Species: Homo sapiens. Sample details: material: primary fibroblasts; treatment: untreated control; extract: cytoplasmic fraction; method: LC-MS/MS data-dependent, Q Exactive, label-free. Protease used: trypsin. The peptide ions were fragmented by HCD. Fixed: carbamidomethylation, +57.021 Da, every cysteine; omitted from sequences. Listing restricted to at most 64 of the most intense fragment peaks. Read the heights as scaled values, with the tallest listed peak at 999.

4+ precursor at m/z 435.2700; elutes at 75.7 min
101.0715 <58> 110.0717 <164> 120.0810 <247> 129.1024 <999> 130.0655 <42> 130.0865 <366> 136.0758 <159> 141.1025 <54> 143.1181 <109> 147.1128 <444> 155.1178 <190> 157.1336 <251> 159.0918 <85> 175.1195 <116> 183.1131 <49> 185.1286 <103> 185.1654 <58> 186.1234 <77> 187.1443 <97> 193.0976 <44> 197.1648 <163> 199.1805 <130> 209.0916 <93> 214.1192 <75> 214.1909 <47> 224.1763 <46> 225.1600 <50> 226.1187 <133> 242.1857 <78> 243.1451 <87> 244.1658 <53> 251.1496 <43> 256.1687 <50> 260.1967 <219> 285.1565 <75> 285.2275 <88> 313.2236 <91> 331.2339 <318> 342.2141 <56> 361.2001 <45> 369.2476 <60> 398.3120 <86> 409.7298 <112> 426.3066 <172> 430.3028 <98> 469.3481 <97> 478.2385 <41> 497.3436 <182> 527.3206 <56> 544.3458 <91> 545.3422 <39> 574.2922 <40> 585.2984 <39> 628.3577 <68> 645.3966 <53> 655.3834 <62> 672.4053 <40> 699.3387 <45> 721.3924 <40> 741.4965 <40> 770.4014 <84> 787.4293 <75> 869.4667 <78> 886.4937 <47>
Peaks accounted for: [(147.1128, "y1"), (260.1967, "y2"), (331.2339, "y3"), (430.3028, "y4"), (544.3458, "y5"), (672.4053, "y7"), (787.4293, "y8"), (886.4937, "y9"), (242.1857, "b2"), (313.2236, "b3"), (426.3066, "b4"), (497.3436, "b5"), (129.1024, "y1-H2O"), (130.0865, "y1-NH3"), (527.3206, "y5-NH3"), (655.3834, "y7-NH3"), (770.4014, "y8-NH3"), (869.4667, "y9-NH3"), (224.1763, "b2-H2O"), (225.1600, "b2-NH3"), (214.1909, "a2"), (285.2275, "a3"), (398.3120, "a4"), (469.3481, "a5"), (285.1565, "int. ANV"), (342.2141, "int. NKV"), (369.2476, "int. IALA")]
Best match: KIALALNKVDGANVALK, probability 99%
Modifications: none
Taxon: Homo sapiens
Measured neutral mass: 1737.051 Da